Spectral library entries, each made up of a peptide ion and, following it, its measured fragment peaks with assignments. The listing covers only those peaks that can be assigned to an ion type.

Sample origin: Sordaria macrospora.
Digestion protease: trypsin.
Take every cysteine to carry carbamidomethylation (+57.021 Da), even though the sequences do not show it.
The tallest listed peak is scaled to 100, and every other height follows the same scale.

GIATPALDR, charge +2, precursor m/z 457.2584
74.061 = 3 imm T, 86.097 = 21 imm L/I, 143.118 = 99 a2, 145.097 = 10 internal-AT-CO, 169.097 = 4 internal-PA
171.112 = 52 b2, 173.092 = 17 internal-AT, 175.119 = 23 y1, 224.140 = 1 b3-H2O, 242.150 = 24 b3
286.163 = 37 y5 2+, 290.145 = 2 y2, 315.203 = 1 a4, 325.185 = 4 b4-H2O, 327.682 = 2 y6-H2O 2+
336.686 = 4 y6 2+, 343.196 = 10 b4, 363.200 = 13 y7-H2O 2+, 397.207 = 4 internal-PALD, 403.229 = 5 y3
448.250 = 4 parent-H2O 2+, 474.268 = 13 y4, 554.290 = 6 y5-NH3, 571.319 = 100 y5, 672.366 = 15 y6
725.394 = 13 y7-H2O, 743.403 = 41 y7
Assignment confidence: near certain

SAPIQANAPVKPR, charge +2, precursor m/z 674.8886
101.071 = 2 imm Q, 131.082 = 4 a2, 159.076 = 3 b2, 175.120 = 2 y1, 183.149 = 27 internal-PI-CO
211.144 = 16 internal-PI, 228.170 = 2 internal-VK, 256.130 = 14 b3, 272.171 = 17 y2, 325.225 = 1 internal-PVK
339.203 = 25 internal-PIQ, 341.219 = 3 a4, 351.201 = 1 b4-H2O, 369.213 = 2 b4, 400.263 = 5 y3
410.239 = 8 internal-APIQ, 479.263 = 2 b5-H2O, 482.273 = 11 y9-NH3 2+, 490.783 = 13 y9 2+, 547.327 = 5 y10 2+
550.298 = 6 b6-H2O, 568.309 = 2 b6, 587.338 = 13 y11-NH3 2+, 595.320 = 5 internal-PIQANA, 595.853 = 100 y11 2+
596.386 = 38 y5, 631.371 = 5 y12 2+, 667.423 = 15 y6, 764.442 = 2 y7-NH3, 781.467 = 40 y7
852.505 = 58 y8, 963.544 = 9 y9-NH3, 980.561 = 67 y9, 1093.647 = 10 y10, 1190.692 = 8 y11
Assignment confidence: near certain

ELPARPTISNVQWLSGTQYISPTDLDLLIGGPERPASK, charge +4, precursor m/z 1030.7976
402.233 = 8 y4, 567.327 = 7 b5, 784.432 = 8 y7, 841.451 = 14 y8, 860.490 = 7 b8-H2O
878.502 = 18 b8, 898.473 = 54 y9, 1011.556 = 30 y10, 1061.561 = 11 b10-H2O, 1079.582 = 23 b10
1124.635 = 16 y11, 1160.627 = 8 b11-H2O, 1178.653 = 41 b11, 1237.726 = 20 y12, 1258.162 = 16 y24 2+
1306.707 = 84 b12, 1352.755 = 10 y13, 1465.825 = 27 y14, 1492.784 = 60 b13, 1605.878 = 25 b14
1778.974 = 53 y17, 1865.988 = 93 y18, 1979.093 = 66 y19, 2124.092 = 6 b19-H2O, 2142.121 = 82 b19
2253.165 = 29 y21-NH3, 2270.203 = 18 y21, 2371.248 = 15 y22, 2428.277 = 39 y23, 2497.297 = 27 y24-H2O
2515.271 = 100 y24, 2628.381 = 40 y25, 2814.422 = 26 y26
Assignment confidence: near certain

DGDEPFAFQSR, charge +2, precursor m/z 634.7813
88.039 = 4 a1, 102.055 = 2 imm E, 120.081 = 4 imm F, 145.061 = 3 a2, 173.055 = 13 b2
175.118 = 3 y1, 198.088 = 5 internal-QS-H2O, 216.098 = 4 internal-QS, 245.077 = 9 internal-DE, 245.128 = 5 y2-NH3
262.151 = 5 y2, 270.072 = 5 b3-H2O, 288.082 = 27 b3, 302.098 = 2 internal-GDE, 316.165 = 3 internal-PFA
389.130 = 4 a4, 390.208 = 8 y3, 399.114 = 3 b4-H2O, 417.124 = 3 b4, 426.721 = 16 y7 2+
537.278 = 21 y4, 591.285 = 1 y5-NH3, 608.314 = 26 y5, 755.382 = 22 y6, 834.428 = 1 y7-H2O
835.404 = 4 y7-NH3, 852.438 = 100 y7, 963.465 = 3 y8-H2O, 981.480 = 4 y8
Assignment confidence: near certain